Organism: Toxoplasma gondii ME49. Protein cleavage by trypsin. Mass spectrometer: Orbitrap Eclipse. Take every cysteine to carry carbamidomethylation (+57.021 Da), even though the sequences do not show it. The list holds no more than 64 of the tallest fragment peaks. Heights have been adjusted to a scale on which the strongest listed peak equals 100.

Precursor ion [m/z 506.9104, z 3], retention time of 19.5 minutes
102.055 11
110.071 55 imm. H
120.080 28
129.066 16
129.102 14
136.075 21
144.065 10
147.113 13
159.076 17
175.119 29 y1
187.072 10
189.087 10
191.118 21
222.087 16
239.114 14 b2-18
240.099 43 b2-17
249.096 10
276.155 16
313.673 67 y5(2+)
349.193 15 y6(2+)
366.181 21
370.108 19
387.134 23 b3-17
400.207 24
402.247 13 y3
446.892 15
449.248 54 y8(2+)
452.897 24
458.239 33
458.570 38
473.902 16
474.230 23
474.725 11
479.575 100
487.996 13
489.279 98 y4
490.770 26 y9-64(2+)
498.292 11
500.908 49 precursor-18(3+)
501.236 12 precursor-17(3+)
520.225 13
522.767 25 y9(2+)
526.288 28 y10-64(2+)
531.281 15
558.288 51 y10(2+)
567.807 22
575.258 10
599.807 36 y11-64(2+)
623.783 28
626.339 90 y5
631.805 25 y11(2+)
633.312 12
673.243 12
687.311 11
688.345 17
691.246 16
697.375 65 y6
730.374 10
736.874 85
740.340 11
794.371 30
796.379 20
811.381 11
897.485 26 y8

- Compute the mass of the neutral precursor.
  1517.709 Da. Working: subtract the proton mass 1.00728 from the m/z, then multiply by 3.

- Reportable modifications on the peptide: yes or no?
  Yes, report oxidation on M3 and oxidation on M5.

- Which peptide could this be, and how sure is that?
  QQM(+15.99)AM(+15.99)SLAHSLNR - 0.99

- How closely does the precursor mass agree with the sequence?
  That is an error of +1.0 ppm, since the calculated m/z is 506.9099.

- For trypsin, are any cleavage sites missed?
  No missed sites.